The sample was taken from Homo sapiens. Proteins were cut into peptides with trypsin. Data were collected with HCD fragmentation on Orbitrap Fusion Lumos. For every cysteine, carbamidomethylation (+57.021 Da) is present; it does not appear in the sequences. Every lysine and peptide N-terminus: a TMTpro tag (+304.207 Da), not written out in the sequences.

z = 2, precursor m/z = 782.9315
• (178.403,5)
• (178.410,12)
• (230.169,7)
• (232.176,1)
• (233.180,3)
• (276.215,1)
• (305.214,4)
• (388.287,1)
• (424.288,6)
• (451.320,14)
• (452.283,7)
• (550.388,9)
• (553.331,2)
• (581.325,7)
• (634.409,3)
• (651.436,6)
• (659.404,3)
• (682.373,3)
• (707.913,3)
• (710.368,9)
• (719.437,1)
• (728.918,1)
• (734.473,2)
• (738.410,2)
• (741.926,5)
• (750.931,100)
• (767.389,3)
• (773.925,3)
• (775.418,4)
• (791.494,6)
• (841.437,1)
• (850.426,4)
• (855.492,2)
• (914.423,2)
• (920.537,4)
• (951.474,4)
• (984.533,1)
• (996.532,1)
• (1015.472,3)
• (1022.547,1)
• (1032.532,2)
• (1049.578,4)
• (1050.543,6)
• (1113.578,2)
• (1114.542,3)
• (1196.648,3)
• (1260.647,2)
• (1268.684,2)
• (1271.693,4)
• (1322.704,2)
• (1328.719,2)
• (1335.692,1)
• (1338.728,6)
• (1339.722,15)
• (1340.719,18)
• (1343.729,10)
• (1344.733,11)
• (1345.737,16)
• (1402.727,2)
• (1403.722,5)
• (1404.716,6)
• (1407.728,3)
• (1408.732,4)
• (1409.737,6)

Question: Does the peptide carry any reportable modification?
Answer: Yes, it bears oxidation on M5.

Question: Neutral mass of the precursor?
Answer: 1563.848 Da, where the mass equals 2 times (m/z − 1.00728).

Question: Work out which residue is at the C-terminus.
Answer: Lysine, K.

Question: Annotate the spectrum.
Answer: 305.214 [cleaved tag]; 424.288 [a1]; 451.320 [y1]; 452.283 [b1]; 550.388 [y2]; 553.331 [a2]; 581.325 [b2]; 634.409 [y3-NH3]; 651.436 [y3]; 682.373 [a3]; 710.368 [b3]; 734.473 [y4-CH4SO]; 750.931 [parent-CH4SO(2+)]; 767.389 [b4]; 773.925 [parent-H2O(2+)]; 791.494 [y5-CH4SO]; 850.426 [b5-CH4SO]; 855.492 [y5]; 914.423 [b5]; 920.537 [y6-CH4SO]; 951.474 [b6-CH4SO]; 984.533 [y6]; 1015.472 [b6]; 1049.578 [y7-CH4SO]; 1050.543 [b7-CH4SO]; 1113.578 [y7]; 1114.542 [b7]

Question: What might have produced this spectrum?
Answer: FEEGM(ox)TVK
Conf.: confident, 99%
Other contenders: -

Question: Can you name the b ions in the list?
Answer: b1, b2, b3, b4, b5, b6 and b7.

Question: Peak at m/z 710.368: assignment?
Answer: m/z 710.368 represents b3, namely the first 3 residues (FEE), charge 1+.